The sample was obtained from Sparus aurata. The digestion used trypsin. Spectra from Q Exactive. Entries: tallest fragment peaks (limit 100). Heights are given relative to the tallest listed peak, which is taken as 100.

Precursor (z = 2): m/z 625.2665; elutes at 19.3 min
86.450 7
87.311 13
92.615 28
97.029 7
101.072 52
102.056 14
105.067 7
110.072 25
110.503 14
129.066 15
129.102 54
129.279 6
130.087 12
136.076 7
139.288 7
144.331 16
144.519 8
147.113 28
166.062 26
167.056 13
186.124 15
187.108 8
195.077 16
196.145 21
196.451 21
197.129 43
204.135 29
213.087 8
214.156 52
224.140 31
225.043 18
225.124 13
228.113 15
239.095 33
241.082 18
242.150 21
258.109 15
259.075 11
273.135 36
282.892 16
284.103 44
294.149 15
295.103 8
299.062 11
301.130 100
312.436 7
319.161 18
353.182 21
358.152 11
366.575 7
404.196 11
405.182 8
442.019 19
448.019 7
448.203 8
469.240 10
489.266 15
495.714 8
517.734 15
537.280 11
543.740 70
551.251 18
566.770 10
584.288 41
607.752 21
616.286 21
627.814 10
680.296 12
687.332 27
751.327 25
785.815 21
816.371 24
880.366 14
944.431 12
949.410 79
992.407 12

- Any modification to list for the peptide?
  No modification to report.

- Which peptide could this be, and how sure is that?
  #1 YHGEVSEEDGK (0.90)

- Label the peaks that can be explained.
  102.056 immonium E, 110.072 immonium H, 129.102 y1-H2O, 130.087 y1-NH3, 136.076 immonium Y, 147.113 y1, 186.124 y2-H2O, 187.108 y2-NH3, 204.135 y2, 273.135 a2, 301.130 b2, 319.161 y3, 358.152 b3, 448.203 y4, 543.740 y10++, 949.410 y9

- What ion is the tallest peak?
  The m/z 301.130 peak is b2, meaning the first 2 residues (YH), charge 1+.

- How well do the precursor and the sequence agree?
  Theoretical m/z = 625.2702, thus error = -5.9 ppm.

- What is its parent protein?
  Glyceraldehyde-3-phosphate dehydrogenase (GAPDHS, A0A671WFH9), residues 55 to 65.